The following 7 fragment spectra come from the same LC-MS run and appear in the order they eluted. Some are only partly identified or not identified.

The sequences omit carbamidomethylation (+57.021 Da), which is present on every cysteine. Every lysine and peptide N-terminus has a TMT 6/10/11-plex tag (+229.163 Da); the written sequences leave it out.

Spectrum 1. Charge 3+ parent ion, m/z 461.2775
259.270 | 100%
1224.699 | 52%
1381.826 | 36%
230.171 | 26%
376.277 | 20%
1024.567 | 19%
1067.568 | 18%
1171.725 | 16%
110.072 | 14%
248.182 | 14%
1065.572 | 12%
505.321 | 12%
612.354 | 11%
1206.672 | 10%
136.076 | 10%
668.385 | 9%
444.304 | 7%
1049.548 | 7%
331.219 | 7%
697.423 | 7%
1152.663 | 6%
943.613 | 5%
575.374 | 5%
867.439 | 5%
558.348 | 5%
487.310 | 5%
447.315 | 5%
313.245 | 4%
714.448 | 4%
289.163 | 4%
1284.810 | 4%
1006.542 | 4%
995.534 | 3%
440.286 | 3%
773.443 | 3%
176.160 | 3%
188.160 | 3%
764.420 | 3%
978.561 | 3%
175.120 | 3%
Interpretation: TLNRYEK
Reliability: 99%
Lower-ranked matches: nothing close
Intensity explained: 30% | Protein's organism: Bacillus subtilis
Interpreted peaks:
m/z 136.076: immonium Y
m/z 230.171: tag ion
m/z 331.219: b1
m/z 376.277: y1
m/z 444.304: b2
m/z 487.310: y2-H2O
m/z 505.321: y2
m/z 558.348: b3
m/z 668.385: y3
m/z 697.423: b4-NH3
m/z 714.448: b4
m/z 1381.826: parent

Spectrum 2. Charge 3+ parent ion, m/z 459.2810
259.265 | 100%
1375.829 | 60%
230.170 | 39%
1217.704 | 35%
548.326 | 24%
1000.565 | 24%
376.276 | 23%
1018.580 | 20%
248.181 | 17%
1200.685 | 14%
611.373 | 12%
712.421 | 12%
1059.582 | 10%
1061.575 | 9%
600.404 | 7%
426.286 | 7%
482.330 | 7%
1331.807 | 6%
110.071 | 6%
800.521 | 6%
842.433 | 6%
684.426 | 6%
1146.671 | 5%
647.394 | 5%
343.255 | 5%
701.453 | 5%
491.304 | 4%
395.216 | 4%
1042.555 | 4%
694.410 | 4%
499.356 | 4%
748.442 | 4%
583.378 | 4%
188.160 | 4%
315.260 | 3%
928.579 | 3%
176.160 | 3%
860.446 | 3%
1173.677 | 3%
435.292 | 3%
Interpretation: IRETVGDK
Reliability: 99%
Lower-ranked matches: nothing close
Intensity explained: 45% | Protein's organism: Bacillus subtilis
Interpreted peaks:
m/z 230.170: tag ion
m/z 315.260: a1
m/z 343.255: b1
m/z 376.276: y1
m/z 482.330: b2-NH3
m/z 491.304: y2
m/z 499.356: b2
m/z 548.326: y3
m/z 600.404: a3
m/z 611.373: b3-NH3
m/z 647.394: y4
m/z 712.421: b4-NH3
m/z 748.442: y5
m/z 1000.565: b7
m/z 1375.829: parent

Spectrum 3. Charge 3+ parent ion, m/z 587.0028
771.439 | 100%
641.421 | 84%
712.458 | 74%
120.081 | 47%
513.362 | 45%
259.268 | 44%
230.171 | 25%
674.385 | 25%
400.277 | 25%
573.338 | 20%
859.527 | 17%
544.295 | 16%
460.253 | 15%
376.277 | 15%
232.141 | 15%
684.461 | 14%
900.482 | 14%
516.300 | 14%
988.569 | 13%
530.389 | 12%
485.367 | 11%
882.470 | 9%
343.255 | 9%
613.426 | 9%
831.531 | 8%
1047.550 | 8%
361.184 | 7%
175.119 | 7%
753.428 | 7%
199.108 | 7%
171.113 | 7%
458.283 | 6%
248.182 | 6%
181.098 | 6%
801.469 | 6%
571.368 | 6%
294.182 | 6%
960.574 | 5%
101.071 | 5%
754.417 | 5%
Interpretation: LGIQAFEPTLVEGR
Reliability: 99%
Lower-ranked matches: nothing close
Intensity explained: 83% | Protein's organism: Bacillus subtilis
Interpreted peaks:
m/z 101.071: immonium Q
m/z 120.081: immonium F
m/z 171.113: int GI
m/z 175.119: y1
m/z 181.098: y3²⁺
m/z 199.108: int PT
m/z 230.171: tag ion
m/z 232.141: y2
m/z 343.255: b1
m/z 361.184: y3
m/z 400.277: b2
m/z 460.253: y4
m/z 485.367: a3
m/z 513.362: b3
m/z 573.338: y5
m/z 613.426: a4
m/z 641.421: b4
m/z 674.385: y6
m/z 684.461: a5
m/z 712.458: b5
m/z 753.428: y7-H2O
m/z 754.417: y7-NH3
m/z 771.439: y7
m/z 831.531: a6
m/z 859.527: b6
m/z 882.470: y8-H2O
m/z 900.482: y8
m/z 960.574: a7
m/z 988.569: b7
m/z 1047.550: y9

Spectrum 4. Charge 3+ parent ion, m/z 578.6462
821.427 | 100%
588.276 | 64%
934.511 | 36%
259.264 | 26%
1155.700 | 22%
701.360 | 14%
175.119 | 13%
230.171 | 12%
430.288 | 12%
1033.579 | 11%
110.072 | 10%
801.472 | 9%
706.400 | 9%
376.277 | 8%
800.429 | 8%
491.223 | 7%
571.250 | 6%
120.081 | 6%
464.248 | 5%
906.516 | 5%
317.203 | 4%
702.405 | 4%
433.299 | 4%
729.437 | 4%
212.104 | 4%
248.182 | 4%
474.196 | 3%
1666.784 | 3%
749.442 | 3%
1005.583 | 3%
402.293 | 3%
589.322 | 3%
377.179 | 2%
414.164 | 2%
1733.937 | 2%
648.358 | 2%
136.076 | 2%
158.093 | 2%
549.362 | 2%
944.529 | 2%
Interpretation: SIFEDLVIPNSDR
Reliability: 99%
Lower-ranked matches: nothing close
Intensity explained: 75% | Protein's organism: Bacillus subtilis
Interpreted peaks:
m/z 120.081: immonium F
m/z 158.093: y1-NH3
m/z 175.119: y1
m/z 212.104: int PN
m/z 230.171: tag ion
m/z 317.203: b1
m/z 377.179: y3
m/z 402.293: a2
m/z 414.164: int PNSD
m/z 430.288: b2
m/z 474.196: y4-NH3
m/z 491.223: y4
m/z 549.362: a3
m/z 571.250: y5-NH3
m/z 588.276: y5
m/z 701.360: y6
m/z 706.400: b4
m/z 800.429: y7
m/z 821.427: b5
m/z 906.516: a6
m/z 934.511: b6
m/z 1005.583: a7
m/z 1033.579: b7
m/z 1733.937: parent

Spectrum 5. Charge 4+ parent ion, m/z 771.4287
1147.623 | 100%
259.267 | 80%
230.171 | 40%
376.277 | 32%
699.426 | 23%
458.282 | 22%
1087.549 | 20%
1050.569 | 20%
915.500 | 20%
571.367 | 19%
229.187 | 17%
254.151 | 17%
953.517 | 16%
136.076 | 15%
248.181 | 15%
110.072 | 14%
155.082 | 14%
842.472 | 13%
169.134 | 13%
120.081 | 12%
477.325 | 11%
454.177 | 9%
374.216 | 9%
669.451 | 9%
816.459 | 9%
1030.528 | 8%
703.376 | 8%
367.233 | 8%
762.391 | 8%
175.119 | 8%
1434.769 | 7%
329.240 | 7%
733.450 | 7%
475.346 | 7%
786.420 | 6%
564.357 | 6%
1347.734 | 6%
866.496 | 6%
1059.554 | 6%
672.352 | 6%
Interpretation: VEIQTDNGPVPGVISSIPPHLLTDAQR
Reliability: 90%
Lower-ranked matches: nothing close
Intensity explained: 54% | Protein's organism: Bacillus subtilis
Interpreted peaks:
m/z 110.072: immonium H
m/z 155.082: int GP
m/z 175.119: y1
m/z 230.171: tag ion
m/z 254.151: int GPV
m/z 329.240: b1
m/z 367.233: int PGVI
m/z 374.216: y3
m/z 458.282: b2
m/z 571.367: b3
m/z 699.426: b4
m/z 703.376: y6
m/z 816.459: y7
m/z 915.500: b6
m/z 953.517: y8
m/z 1050.569: y9
m/z 1147.623: y10
m/z 1347.734: y12
m/z 1434.769: y13

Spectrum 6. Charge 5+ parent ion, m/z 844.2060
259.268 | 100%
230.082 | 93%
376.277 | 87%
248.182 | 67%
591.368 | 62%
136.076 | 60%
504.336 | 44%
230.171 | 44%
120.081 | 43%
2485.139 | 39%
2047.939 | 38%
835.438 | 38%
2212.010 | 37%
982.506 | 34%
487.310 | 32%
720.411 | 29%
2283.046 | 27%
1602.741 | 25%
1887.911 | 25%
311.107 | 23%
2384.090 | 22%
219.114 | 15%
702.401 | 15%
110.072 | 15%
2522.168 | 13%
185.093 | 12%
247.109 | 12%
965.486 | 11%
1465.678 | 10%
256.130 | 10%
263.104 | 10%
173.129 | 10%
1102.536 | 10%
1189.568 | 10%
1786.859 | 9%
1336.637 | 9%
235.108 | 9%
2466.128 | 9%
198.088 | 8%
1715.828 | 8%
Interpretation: YM[+15.9949]TTAYCTALHEFSHESLYQDIQSIFDESQK
Reliability: 60%
Lower-ranked matches: nothing close
Interpreted peaks:
m/z 110.072: immonium H
m/z 120.081: immonium F
m/z 136.076: immonium Y
m/z 230.171: tag ion
m/z 235.108: int AY
m/z 263.104: int FD
m/z 376.277: y1
m/z 487.310: y2-NH3
m/z 504.336: y2
m/z 591.368: y3
m/z 702.401: y4-H2O
m/z 720.411: y4
m/z 835.438: y5
m/z 965.486: y6-NH3
m/z 982.506: y6

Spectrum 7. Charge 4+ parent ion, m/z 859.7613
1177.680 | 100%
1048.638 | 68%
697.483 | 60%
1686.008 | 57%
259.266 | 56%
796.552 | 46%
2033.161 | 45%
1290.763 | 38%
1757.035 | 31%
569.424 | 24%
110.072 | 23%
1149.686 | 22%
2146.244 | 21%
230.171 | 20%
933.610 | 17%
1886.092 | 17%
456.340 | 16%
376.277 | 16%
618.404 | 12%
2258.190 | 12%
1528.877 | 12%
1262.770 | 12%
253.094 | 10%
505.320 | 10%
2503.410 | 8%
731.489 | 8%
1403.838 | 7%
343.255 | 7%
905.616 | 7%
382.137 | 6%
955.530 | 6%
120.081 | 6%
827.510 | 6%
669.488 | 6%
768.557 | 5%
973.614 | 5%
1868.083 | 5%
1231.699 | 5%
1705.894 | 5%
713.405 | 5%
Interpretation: LLLQVHDELIFEAPKEEIEILEK
Reliability: 90%
Lower-ranked matches: nothing close
Intensity explained: 89% | Protein's organism: Bacillus subtilis
Interpreted peaks:
m/z 110.072: immonium H
m/z 120.081: immonium F
m/z 230.171: tag ion
m/z 253.094: int HD
m/z 343.255: b1
m/z 376.277: y1
m/z 382.137: int HDE
m/z 456.340: b2
m/z 505.320: y2
m/z 569.424: b3
m/z 618.404: y3
m/z 669.488: a4
m/z 697.483: b4
m/z 713.405: int PKEE
m/z 731.489: y4
m/z 768.557: a5
m/z 796.552: b5
m/z 905.616: a6
m/z 933.610: b6
m/z 955.530: int PKEEIE
m/z 973.614: y6
m/z 1048.638: b7
m/z 1149.686: a8
m/z 1177.680: b8
m/z 1231.699: y8
m/z 1262.770: a9
m/z 1290.763: b9
m/z 1403.838: b10
m/z 1686.008: y10
m/z 1757.035: y11
m/z 1868.083: y12-H2O
m/z 1886.092: y12
m/z 2033.161: y13
m/z 2146.244: y14
m/z 2503.410: y17

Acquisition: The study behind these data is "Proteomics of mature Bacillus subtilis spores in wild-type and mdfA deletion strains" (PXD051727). This sample is of Bacillus subtilis PY79 origin. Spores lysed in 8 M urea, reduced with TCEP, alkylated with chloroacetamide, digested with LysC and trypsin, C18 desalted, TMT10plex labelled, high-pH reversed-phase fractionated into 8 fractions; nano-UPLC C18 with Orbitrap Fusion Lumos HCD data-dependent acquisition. Recorded for this sample: strain: PY79; material: mature spores; extract: high pH reversed-phase peptide fraction; fraction: 4. The digest was prepared with trypsin.